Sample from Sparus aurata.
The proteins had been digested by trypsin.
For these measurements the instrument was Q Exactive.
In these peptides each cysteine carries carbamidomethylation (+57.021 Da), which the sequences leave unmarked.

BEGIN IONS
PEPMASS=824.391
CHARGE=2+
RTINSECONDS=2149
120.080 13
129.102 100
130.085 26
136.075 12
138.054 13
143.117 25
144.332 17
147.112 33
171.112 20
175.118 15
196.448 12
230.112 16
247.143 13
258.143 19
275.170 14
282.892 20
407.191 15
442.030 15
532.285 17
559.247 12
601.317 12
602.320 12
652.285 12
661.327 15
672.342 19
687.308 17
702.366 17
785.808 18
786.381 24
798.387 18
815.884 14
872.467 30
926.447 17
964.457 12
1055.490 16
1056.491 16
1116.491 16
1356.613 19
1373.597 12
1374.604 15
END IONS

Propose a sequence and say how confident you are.
KYDSVEGAHEWAQK
Certainty: 0.99

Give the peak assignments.
129.10 (y1-H2O), 130.09 (y1-NH3), 136.08 (immonium Y), 147.11 (y1), 258.14 (y2-NH3), 275.17 (y2), 407.19 (b3), 532.29 (y4), 661.33 (y5), 687.31 (b12++), 798.39 (y6), 815.88 (precursor-NH3++), 926.45 (y8), 1055.49 (y9), 1056.49 (y9 iso1), 1116.49 (b10), 1356.61 (y12), 1373.60 (b12), 1374.60 (b12 iso1)

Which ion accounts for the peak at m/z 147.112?
m/z: 147.112 | Ion: y1 | Description: the last residue (K), charge 1+

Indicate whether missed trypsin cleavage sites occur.
1 found, after K1.

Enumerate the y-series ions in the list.
y1, y2, y4, y5, y6, y8, y9 and y12.